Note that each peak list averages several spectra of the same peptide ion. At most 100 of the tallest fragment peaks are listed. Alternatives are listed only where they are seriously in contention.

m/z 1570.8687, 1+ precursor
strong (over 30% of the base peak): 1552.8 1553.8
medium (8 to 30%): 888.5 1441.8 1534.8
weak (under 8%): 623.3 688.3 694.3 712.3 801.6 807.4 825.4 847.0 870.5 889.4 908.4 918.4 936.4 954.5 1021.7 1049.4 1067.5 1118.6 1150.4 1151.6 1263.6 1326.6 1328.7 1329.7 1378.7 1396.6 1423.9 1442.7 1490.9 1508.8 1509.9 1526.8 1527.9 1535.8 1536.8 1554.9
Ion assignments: 888.5 y8, 1328.7 y12, 1441.8 y13, 954.5 b9, 936.4 b9-H2O, 1552.8 parent-H2O, 889.4 y8 13C, 1329.7 y12 13C, 1442.7 y13 13C
Likeliest peptide: ELPLTESLALTIDR
Match confidence: high, 99%
Chemical formula: C69H119N17O24 | Calculated mass: 1569.8614 Da | Intensity explained: 54% | Protein's organism: Escherichia coli | Stretches of unproven order: P3-E6, S7-A9, L10-R14

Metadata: Source organism: Escherichia coli. For these spectra the fragmentation method was CID. Low-resolution MS/MS; allow 0.5 m/z on fragment masses.